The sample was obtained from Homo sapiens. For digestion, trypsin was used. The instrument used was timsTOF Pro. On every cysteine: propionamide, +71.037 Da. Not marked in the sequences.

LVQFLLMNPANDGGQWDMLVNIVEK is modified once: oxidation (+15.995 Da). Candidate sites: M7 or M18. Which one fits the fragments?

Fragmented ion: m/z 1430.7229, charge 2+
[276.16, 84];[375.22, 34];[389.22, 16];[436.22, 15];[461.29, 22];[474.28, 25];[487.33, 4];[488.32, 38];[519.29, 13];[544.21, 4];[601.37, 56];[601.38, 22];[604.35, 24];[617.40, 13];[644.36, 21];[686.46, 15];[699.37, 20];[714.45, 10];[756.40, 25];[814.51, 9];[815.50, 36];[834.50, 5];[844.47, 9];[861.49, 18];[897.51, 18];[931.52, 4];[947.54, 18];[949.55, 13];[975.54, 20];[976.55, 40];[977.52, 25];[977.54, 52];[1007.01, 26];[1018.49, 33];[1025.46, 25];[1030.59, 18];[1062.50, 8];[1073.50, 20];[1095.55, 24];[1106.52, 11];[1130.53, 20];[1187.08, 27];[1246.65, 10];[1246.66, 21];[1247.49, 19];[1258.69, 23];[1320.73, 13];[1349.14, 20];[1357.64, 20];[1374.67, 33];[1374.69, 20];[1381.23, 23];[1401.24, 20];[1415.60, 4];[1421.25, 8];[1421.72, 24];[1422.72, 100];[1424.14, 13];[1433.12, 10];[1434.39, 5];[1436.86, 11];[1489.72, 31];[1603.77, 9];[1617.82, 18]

Looking at b7 at 861.49, b8 at 975.54 and y11 at 1374.69, the match is with M7, not with M18. Modified at M7: LVQFLLM(ox)NPANDGGQWDMLVNIVEK.

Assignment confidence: almost certain
What each peak is:
mz,ion
276.16,y2
375.22,y3
488.32,y4
814.51,y7
1246.65,y10
1374.69,y11
1603.77,y14
1130.53,y20++
1187.08,y21++
601.37,b5
714.45,b6
861.49,b7
975.54,b8
844.47,b7-NH3
686.46,a6
947.54,a8
1421.72,precursor-H2O++
389.22,int(QFL)